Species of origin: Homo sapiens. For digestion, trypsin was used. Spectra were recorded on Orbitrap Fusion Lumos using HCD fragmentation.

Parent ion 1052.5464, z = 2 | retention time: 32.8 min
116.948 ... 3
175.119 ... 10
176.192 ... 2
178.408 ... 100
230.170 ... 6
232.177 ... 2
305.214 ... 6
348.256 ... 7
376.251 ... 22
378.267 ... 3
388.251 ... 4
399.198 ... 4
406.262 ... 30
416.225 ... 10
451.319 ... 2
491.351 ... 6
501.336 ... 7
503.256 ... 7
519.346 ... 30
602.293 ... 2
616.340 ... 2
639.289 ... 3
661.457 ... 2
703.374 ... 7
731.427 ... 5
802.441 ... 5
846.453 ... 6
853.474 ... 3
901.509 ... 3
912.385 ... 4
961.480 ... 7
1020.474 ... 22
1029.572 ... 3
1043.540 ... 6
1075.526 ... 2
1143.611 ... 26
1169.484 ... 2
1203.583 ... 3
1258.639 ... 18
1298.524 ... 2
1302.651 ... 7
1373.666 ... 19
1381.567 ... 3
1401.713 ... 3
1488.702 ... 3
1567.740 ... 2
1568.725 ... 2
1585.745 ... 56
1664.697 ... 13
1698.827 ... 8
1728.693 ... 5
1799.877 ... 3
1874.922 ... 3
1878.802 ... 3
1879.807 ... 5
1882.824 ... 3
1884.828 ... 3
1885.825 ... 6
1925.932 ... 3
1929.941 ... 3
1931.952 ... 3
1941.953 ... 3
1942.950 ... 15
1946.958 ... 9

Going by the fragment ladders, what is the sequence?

Precursor record: m/z 1052.5464 | charge 2+ | neutral mass 2103.078 Da.

y series, C-terminal end first, starting from the mass of water plus a proton (19.018):
y1 175.119: +156.101 = R
y 416.225: +241.106 = unidentified residues
y 503.256: +87.031 = S
y 616.340: +113.084 = L/I
y 703.374: +87.034 = S
y 802.441: +99.067 = V
y 901.509: +99.068 = V
y 1029.572: +128.063 = Q
y 1143.611: +114.039 = N
y 1258.639: +115.028 = D
y 1373.666: +115.027 = D
y 1488.702: +115.036 = D
y 1585.745: +97.043 = P
y 1698.827: +113.082 = L/I
Spacing between the final y ion and MH+: 405.26 = T with the terminal +304.21

Reading the b ions from the N-terminus, with a proton (1.007) as the start:
b1 406.262: +405.255 = T with the terminal +304.21
b2 519.346: +113.084 = L/I
b4 731.427: +212.081 = possibly D + P (order not shown)
b5 846.453: +115.026 = D
b6 961.480: +115.027 = D
b7 1075.526: +114.046 = N
b8 1203.583: +128.057 = Q
b9 1302.651: +99.068 = V
b10 1401.713: +99.062 = V

Result: [+304.2071]-TLPDDDNQVVSLS[gap 241.106]R, incomplete where a mass is shown. Leu and Ile weigh the same, so both are written L.

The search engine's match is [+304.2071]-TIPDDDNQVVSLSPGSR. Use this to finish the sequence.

- PGS: calculated 241.106, observed 241.106
Total: 2103.077 Da calculated, 2103.078 Da from the precursor.

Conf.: almost certain, 99%
Peak labels:
  1585.745 y15
  519.346 b2
  406.262 b1
  1143.611 y11
  1373.666 y13
  1258.639 y12
  416.225 y4
  175.119 y1
  1698.827 y16
  703.374 y7
  961.480 b6
  503.256 y5
  501.336 b2-H2O
  1302.651 b9
  491.351 a2
  1043.540 parent-H2O++
  305.214 cleaved tag
  846.453 b5
  802.441 y8
  731.427 b4
  399.198 y4-NH3
  1203.583 b8
  378.267 a1
  901.509 y9
  1401.713 b10
  1488.702 y14
  1029.572 y10
  616.340 y6
  1568.725 y15-NH3
  1075.526 b7
  1567.740 y15-H2O